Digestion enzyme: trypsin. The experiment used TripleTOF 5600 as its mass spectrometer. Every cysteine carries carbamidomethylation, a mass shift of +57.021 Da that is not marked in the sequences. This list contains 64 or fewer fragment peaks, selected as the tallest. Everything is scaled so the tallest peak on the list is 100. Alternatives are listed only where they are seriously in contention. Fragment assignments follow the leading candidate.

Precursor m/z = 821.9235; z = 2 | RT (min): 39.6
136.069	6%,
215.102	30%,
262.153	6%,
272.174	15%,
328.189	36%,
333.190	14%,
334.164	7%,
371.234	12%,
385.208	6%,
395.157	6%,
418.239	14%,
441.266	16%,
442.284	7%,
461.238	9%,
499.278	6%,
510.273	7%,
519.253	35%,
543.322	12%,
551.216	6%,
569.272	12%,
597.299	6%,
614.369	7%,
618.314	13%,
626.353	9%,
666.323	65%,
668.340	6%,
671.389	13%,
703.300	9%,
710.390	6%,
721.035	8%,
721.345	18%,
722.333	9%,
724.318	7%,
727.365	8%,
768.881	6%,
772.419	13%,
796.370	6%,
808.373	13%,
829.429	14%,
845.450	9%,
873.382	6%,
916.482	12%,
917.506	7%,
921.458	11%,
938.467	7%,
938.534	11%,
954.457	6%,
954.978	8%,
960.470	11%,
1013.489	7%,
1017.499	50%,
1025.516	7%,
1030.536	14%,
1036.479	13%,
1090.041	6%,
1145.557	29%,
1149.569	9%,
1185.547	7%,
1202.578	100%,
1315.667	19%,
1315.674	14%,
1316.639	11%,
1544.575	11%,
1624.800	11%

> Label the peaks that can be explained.
215.102 (b2); 262.153 (y2); 328.189 (b3); 333.190 (y3); 441.266 (b4); 519.253 (y5); 618.314 (y6); 626.353 (b6); 845.450 (y8); 960.470 (y9); 1017.499 (y10); 1025.516 (b10); 1145.557 (y11); 1185.547 (y12-NH3); 1202.578 (y12); 1315.667 (y13)

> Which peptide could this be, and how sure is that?
1. DVIIGQGDNLVGEASR (prob. 0.99)

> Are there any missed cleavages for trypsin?
None present.

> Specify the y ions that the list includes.
y2, y3, y5, y6, y8, y9, y10, y11, y12 and y13.